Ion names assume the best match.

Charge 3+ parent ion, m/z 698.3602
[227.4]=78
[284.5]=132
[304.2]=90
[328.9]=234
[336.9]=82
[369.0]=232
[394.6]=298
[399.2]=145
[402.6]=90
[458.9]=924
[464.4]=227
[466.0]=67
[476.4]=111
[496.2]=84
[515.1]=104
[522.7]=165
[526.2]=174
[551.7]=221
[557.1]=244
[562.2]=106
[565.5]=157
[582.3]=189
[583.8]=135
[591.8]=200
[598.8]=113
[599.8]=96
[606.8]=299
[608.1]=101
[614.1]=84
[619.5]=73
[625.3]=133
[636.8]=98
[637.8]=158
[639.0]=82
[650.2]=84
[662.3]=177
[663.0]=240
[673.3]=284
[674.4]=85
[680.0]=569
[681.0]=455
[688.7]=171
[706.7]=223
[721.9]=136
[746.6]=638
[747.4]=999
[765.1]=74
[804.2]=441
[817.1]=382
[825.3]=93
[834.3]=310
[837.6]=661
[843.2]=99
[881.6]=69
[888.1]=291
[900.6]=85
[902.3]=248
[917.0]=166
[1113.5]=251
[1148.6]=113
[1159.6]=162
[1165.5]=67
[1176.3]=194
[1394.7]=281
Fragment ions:
582.3 → y4
1176.3 → y10
804.2 → b8
458.9 → b9²⁺ +I
1113.5 → b11 +PV
557.1 → b11²⁺
606.8 → b12²⁺ +V
706.7 → b14²⁺ +IS
837.6 → b16²⁺ +VY
902.3 → b17²⁺ +E
747.4 → b15-H2O²⁺
First choice: TADQAGM(+15.99)IIPVVISVYEDR - probable
Calculated monoisotopic mass: 2092.0511 Da
Bond coverage: 8 of 18
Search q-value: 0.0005
Source protein: Large ribosomal subunit protein uL11 (rplK, A0A2T5IJA7)
Protein's organism: Trichococcus patagoniensis
Residues the ladder does not order: T1-I8, P10-V11, I13-S14, D18-R19

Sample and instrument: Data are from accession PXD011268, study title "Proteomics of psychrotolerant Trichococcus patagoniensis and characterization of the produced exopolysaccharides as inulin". Taxon: Trichococcus patagoniensis. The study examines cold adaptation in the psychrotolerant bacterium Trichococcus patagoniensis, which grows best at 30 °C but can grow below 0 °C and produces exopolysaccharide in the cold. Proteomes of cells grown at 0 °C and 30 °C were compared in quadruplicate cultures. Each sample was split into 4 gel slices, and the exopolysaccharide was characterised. enzyme=trypsin. Data were collected with CID fragmentation on LTQ Orbitrap. Fragments were measured at unit resolution, so match them within 0.5 m/z.